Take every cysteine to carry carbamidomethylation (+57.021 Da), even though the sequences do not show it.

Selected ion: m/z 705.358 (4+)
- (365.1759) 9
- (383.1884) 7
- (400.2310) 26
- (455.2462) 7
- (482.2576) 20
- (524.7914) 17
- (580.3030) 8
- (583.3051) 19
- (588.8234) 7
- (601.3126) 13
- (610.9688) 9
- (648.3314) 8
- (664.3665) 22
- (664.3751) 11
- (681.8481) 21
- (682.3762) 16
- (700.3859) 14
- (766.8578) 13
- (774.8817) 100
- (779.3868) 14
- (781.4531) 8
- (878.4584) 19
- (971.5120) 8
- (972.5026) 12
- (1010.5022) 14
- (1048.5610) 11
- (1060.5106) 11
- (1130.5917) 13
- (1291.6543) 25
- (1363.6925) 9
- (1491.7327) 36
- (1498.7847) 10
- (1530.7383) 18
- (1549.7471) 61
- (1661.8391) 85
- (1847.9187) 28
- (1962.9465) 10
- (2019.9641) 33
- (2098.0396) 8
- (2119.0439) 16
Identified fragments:
  774.8817 y15²⁺
  1661.8391 y16
  1491.7327 y14
  2019.9641 y19
  1847.9187 y17
  400.2310 y4
  1291.6543 y12
  681.8481 y13²⁺
  482.2576 b5-H2O
  583.3051 b6-H2O
  878.4584 y8
  1530.7383 y15-H2O
  524.7914 y10²⁺
  2119.0439 y20
  682.3762 b7-H2O
  779.3868 y7
  1010.5022 y19²⁺
  700.3859 b7
  601.3126 b6
  1048.5610 y10
  1962.9465 y18
  971.5120 b10
  580.3030 y11-NH3²⁺
  781.4531 b8-H2O
  383.1884 b4-H2O
  588.8234 y11²⁺
Potential peptides:
* ELGTVTVVGDWLGEADQAVVQNHPGAR, very high, 99%
PTMs: none; Molecular formula: C122H192N36O41; Monoisotopic mass: 2817.4046 Da; Share of listed intensity explained: 75%; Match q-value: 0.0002; Order not shown by the fragments: E1-T6, A18-V19, Q21-H23, P24-R27

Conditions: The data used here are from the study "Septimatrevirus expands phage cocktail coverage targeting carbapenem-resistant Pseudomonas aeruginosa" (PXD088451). Proteins extracted in SDT buffer at 95°C, FASP digestion with trypsin, peptides extracted with formic acid/acetonitrile into PEG-preloaded vials; nanoLC (RSLC, 2-column, 108 min) DDA on timsTOF HT. The proteins underwent trypsin digestion. Measurements were performed with timsTOF HT as the instrument.